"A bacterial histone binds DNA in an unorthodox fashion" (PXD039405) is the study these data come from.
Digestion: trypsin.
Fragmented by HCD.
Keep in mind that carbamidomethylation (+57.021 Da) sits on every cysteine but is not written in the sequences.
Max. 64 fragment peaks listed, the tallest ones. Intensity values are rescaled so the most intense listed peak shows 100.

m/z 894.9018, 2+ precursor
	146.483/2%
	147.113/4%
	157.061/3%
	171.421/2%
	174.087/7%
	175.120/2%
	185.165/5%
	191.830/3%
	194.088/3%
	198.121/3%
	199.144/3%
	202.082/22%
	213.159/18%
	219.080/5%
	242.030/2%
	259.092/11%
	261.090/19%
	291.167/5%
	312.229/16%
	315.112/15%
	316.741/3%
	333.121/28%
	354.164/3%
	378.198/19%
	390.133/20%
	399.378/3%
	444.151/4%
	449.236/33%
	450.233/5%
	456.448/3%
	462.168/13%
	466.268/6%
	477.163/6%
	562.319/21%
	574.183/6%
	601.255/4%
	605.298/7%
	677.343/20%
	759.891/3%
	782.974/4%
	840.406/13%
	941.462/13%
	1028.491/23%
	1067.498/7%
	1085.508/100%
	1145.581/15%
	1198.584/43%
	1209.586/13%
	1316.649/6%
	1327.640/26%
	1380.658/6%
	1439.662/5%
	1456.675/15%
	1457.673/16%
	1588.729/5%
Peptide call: NSMEELGSTYDIASGSK
Confidence: firm
Alternatives: none close
Mods: none; Calculated monoisotopic mass: 1787.7884 Da; Bond coverage: 14 of 16; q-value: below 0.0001; Measured neutral mass: 1787.789 Da; Residues the ladder does not order: N1-S2, G15-S16
Assigned peaks: 147.11 y1+; 291.17 y3+; 378.20 y4+; 449.24 y5+; 562.32 y6+; 677.34 y7+; 840.41 y8+; 941.46 y9+; 1028.49 y10+; 1085.51 y11+; 1198.58 y12+; 1327.64 y13+; 1456.68 y14+; 202.08 b2+; 333.12 b3+; 462.17 b4+; 1067.50 y11-H2O+; 1439.66 y14-NH3+; 315.11 b3-H2O+; 444.15 b4-H2O+; 574.18 b5-NH3+; 174.09 a2+; 219.08 internal-SM; 259.09 internal-EE; 261.09 internal-ME; 390.13 internal-MEE; 477.16 internal-SMEE; 1457.67 y14+ isotope